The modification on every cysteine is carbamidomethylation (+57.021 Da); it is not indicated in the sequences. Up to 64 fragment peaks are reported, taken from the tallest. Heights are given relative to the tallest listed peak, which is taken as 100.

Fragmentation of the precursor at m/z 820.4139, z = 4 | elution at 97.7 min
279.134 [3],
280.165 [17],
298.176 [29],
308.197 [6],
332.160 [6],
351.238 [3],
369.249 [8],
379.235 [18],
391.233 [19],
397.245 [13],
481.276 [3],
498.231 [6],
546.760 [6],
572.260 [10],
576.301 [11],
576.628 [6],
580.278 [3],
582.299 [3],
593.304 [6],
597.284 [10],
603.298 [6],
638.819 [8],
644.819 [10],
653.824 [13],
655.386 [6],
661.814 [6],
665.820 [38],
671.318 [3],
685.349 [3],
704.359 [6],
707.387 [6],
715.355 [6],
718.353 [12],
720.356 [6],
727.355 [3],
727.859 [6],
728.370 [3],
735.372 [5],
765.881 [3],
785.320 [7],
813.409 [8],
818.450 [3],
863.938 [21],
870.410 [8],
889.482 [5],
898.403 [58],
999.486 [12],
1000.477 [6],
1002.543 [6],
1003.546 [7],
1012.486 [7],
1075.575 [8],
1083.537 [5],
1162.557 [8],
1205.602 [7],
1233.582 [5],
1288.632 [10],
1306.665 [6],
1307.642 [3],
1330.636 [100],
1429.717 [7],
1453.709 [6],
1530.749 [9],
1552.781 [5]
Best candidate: GGSDPAHYIPPLTFVPVTVPAYWQIHMER
Probability correct: 0.99
Alternatives: none
Mods: none
Formula: C154H224N38O40S
Bond coverage: 17 of 28
Protein match: Napsin-A (NAPSA, O96009)
Organism: Homo sapiens
Measured neutral mass: 3277.626 Da
Fragment matches: 1330.64 = y10, 898.40 = b9, 665.82 = y10^2, 298.18 = internal PVT, 863.94 = y14^2, 280.17 = internal PVT-18, 397.25 = internal VPVT, 653.82 = b13^2, 999.49 = y7, 718.35 = b14-18^2, 576.30 = y14^3, 572.26 = y4, 1288.63 = b13-18, 644.82 = b13-18^2, 1530.75 = y12, 813.41 = y6, 870.41 = a9, 1162.56 = y8, 1205.60 = b12, 785.32 = b8, 1429.72 = y11, 546.76 = b11^2, 498.23 = b10^2, 308.20 = internal IPP, 1453.71 = b14, 715.36 = y11^2, 332.16 = internal PAY, 603.30 = b12^2, 1552.78 = b15, 1233.58 = y9, 582.30 = internal PAHYI, 765.88 = y12^2, 727.36 = b14^2, 685.35 = y5

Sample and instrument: The specimen is from Homo sapiens. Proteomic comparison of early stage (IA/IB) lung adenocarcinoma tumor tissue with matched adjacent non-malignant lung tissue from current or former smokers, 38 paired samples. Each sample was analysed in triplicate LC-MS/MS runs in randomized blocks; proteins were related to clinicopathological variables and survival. Sample details: material: lung tissue; clinical group: lung adenocarcinoma tumor; method: nanoLC-MS/MS, Q Exactive Plus, data-dependent, label-free. Which fragmentation method? HCD.